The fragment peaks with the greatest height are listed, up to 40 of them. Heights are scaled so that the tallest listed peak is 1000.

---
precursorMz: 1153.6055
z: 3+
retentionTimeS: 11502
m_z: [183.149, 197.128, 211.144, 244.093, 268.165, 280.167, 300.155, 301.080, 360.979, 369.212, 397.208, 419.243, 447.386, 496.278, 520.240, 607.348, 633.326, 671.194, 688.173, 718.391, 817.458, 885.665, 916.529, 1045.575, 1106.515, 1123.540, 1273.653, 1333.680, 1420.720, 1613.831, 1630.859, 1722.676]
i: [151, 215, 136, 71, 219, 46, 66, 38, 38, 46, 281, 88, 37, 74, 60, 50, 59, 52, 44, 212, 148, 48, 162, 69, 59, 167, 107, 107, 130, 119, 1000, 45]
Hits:
#1 YIDQINSAFAPIPVAEVPLFNNEVVGLEMLR [good]
Modified residues: none
Monoisotopic mass: 3457.7956 Da
Precursor mass error: -0.3 ppm
Intensity explained: 90%
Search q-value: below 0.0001
Taxon: Chlorobaculum tepidum
Measured neutral mass: 3457.795 Da
Peaks accounted for: 183.149 PI-CO internal, 197.128 PV internal, 211.144 PI internal, 244.093 DQ internal, 268.165 PVA internal, 300.155 VAE internal, 397.208 PVAE internal, 419.243 y3, 496.278 PVAEV internal, 520.240 b4, 607.348 PIPVAE internal, 633.326 b5, 718.391 y6, 817.458 y7, 916.529 y8, 1045.575 y9, 1106.515 b10-NH3, 1123.540 b10, 1273.653 y11, 1333.680 b12, 1420.720 y12, 1613.831 y14-NH3, 1630.859 y14

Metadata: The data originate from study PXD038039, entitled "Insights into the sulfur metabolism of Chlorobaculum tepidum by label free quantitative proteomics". The sample was prepared from Chlorobaculum tepidum TLS. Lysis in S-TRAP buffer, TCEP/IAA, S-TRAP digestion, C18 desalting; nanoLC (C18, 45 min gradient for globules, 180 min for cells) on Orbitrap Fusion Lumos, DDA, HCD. Sample details: material: whole cell lysate; time: 40 hours post incubation. Protease used: trypsin. Fragment ions were generated by HCD.